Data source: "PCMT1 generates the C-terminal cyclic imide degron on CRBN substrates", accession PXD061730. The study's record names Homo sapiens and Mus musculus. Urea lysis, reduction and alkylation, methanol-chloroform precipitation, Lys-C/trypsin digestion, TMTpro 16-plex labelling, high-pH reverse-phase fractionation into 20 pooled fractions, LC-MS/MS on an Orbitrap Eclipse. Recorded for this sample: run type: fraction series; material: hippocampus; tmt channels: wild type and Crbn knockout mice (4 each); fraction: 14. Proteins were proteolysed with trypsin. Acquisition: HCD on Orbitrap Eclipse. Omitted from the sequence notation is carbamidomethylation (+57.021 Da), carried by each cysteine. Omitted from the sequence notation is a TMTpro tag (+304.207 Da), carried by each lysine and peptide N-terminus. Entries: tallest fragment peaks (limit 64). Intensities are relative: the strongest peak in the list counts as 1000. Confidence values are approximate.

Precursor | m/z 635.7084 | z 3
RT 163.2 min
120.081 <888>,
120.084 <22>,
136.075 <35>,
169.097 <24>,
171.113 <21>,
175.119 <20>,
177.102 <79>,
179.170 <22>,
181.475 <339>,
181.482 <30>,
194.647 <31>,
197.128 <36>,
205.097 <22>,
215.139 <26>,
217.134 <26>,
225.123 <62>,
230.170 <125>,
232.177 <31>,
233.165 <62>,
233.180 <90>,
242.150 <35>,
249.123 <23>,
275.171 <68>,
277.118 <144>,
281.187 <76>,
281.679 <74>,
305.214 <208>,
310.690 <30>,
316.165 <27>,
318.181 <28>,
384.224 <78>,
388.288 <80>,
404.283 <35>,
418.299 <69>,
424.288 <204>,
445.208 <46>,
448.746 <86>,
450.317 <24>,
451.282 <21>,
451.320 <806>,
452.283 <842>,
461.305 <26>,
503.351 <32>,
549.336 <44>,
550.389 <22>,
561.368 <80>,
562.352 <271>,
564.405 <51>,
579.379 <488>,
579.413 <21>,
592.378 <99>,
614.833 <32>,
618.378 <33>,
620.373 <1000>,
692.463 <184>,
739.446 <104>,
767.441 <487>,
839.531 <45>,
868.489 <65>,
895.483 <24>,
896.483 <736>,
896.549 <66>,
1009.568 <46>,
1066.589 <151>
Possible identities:
#1 FPAFELGFLQK: 0.99
Chemical formula: C81[13C]14H143N15[15N]4O21; Intensity explained: 81%; Stretches of unproven order: none
Fragment annotation:
120.081: imm(F)
169.097: internal-PA
171.113: internal-LG
177.102: internal-GF-CO
205.097: internal-GF
242.150: internal-LQ
249.123: internal-FE-CO
277.118: internal-FE
281.679: y2-NH3++
305.214: tag ion
316.165: internal-PAF
318.181: internal-LGF
424.288: a1
445.208: internal-PAFE
451.320: y1
452.283: b1
549.336: b2
561.368: y2-H2O
562.352: y2-NH3
579.379: y2
592.378: a3
620.373: b3
692.463: y3
739.446: a4
767.441: b4
839.531: y4
868.489: a5
896.483: b5
896.549: y5
1009.568: b6
1066.589: b7